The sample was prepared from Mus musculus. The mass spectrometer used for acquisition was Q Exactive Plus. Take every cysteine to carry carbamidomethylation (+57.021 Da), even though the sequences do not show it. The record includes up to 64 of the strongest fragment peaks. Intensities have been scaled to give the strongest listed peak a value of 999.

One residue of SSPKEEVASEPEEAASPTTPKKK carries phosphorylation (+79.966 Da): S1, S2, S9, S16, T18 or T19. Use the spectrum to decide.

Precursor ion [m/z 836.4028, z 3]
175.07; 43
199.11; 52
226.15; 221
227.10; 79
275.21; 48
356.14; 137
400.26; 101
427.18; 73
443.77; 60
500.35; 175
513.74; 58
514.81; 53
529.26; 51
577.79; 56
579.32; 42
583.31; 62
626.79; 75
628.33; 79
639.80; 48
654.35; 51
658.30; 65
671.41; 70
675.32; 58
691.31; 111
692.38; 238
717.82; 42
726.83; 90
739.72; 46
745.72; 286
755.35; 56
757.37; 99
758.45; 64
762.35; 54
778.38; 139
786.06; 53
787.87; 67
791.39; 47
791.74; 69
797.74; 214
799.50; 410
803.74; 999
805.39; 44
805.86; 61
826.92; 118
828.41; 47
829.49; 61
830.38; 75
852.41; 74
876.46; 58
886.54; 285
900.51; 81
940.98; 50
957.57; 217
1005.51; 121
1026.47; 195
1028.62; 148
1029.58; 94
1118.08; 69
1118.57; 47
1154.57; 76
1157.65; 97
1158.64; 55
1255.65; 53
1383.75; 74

Evidence: b5 at 529.26, b6 at 658.30 and b7 at 757.37. Fits S9. Does not fit S2. ion(s): y13++ at 692.38, y8 at 886.54 and y9 at 957.57 | fits: S9 | does not fit: S16. Placement on S9 fits b5 at 529.26, b6 at 658.30 and b7 at 757.37; placement on S1 does not. Site: S9. Peptide: SSPKEEVAS[Phospho]EPEEAASPTTPKKK.

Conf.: high
What each peak is: b2 = 175.07; internal PT = 199.11; internal PK = 226.15; internal EP = 227.10; y2 = 275.21; internal EPE = 356.14; y7++ = 400.26; internal PEEA = 427.18; y8++ = 443.77; y4 = 500.35; b10-H3PO4++ = 513.74; y10++ = 514.81; b5 = 529.26; y11++ = 579.32; internal PKEEV = 583.31; b12-H3PO4++ = 626.79; internal PKEEVA = 654.35; b6 = 658.30; b13-H3PO4++ = 691.31; y13++ = 692.38; b14-H3PO4++ = 726.83; b7 = 757.37; b15-H3PO4++ = 762.35; y21+++ = 778.38; y7 = 799.50; precursor-H3PO4+++ = 803.74; b16-H3PO4++ = 805.86; y16-H3PO4++ = 826.92; b8 = 828.41; precursor-H2O+++ = 830.38; y17-H3PO4++ = 876.46; y8 = 886.54; y18-H3PO4++ = 940.98; y9 = 957.57; y19-H3PO4++ = 1005.51; b10-H3PO4 = 1026.47; y10 = 1028.62; y21-H3PO4++ = 1118.08; y21-H3PO4++ 13C = 1118.57; y11 = 1157.65; y11 13C = 1158.64; y13 = 1383.75